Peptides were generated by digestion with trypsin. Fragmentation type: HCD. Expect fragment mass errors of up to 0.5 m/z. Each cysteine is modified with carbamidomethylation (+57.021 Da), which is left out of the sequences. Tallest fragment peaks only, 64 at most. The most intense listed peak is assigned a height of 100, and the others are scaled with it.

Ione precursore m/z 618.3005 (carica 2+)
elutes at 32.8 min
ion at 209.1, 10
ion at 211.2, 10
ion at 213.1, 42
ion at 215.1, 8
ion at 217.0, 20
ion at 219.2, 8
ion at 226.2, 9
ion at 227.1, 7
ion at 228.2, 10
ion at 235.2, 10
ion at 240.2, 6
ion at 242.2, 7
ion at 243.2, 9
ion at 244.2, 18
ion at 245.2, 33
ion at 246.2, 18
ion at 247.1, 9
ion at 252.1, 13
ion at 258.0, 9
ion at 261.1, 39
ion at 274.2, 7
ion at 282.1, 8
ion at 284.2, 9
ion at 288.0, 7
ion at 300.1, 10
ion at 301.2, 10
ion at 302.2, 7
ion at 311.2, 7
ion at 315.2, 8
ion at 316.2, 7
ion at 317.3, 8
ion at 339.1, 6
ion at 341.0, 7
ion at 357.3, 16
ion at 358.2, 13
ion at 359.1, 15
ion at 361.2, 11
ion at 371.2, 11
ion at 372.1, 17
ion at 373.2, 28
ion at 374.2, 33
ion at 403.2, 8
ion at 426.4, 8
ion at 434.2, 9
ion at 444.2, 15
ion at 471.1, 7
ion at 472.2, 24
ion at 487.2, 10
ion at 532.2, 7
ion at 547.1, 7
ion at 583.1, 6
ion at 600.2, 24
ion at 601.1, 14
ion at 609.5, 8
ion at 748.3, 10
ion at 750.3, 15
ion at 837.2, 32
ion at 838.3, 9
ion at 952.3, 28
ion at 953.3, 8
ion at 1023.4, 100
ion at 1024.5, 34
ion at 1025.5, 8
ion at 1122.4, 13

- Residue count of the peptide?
  The peptide is 11 residues long.

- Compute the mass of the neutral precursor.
  Taking the proton mass 1.00728 off the m/z and then multiplying by 2 gives 1234.586 Da.

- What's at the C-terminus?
  Residue: arginine (R).

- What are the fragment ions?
  403.2 [y3 +LDR], 532.2 [y4 +E], 750.3 [y6 +MS], 837.2 [y7 +S], 952.3 [y8 +D], 1023.4 [y9 +A], 1122.4 [y10 +V], 213.1 [b2 +LV], 284.2 [b3 +A], 371.2 [a4], 609.5 [precursor-H2O++], 838.3 [y7 13C], 953.3 [y8 13C], 1024.5 [y9 13C]

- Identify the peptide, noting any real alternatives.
  * LVADSMSELDR (prob. 0.99)

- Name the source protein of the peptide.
  Uncharacterized protein YceH (yceH, O34833), residues 273 to 283.

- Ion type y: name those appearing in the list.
  y3, y4, y6, y7, y8, y9 and y10.